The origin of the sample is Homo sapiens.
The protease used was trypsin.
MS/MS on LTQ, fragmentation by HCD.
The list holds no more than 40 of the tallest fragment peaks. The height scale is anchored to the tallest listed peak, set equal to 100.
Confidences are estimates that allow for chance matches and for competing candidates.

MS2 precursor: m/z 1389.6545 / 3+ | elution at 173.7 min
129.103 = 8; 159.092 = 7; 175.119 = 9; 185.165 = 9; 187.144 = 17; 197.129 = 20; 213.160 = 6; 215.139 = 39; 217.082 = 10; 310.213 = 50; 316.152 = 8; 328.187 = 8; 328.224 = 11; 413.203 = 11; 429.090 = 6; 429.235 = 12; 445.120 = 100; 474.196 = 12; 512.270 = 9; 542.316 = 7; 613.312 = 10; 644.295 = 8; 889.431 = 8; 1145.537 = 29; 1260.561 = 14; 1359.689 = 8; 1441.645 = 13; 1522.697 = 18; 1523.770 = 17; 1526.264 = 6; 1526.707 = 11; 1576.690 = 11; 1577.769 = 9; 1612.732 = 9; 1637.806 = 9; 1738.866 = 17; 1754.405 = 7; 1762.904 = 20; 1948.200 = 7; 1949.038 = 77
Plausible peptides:
#1 LTIVDTPGFGDAVNNTEC(+57.02)WKPITDYVDQQFEQYFR, 0.90
Modifications: carbamidomethylation on C18
Calculated mass: 4165.9368 Da
Matched intensity: 44%
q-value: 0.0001
Protein match: Septin-5 (SEPTIN5, Q99719)
Residues: 104-138
Taxon: Homo sapiens
Precursor neutral mass: 4165.942 Da
Stretches of unproven order: L1-T2, V4-D5, T6-D24, Y25-V26, F30-E31, Q32-F34
Assigned peaks: 310.213 b3-H2O, 215.139 b2, 1145.537 y8, 197.129 b2-H2O, 1522.697 y11, 187.144 a2, 1260.561 y9, 474.196 PGFGD internal, 429.235 TIVD internal, 413.203 VDTP internal, 328.224 b3, 613.312 y4, 175.119 y1, 316.152 VDT internal, 328.187 IVD internal, 889.431 y6, 542.316 b5, 159.092 W immonium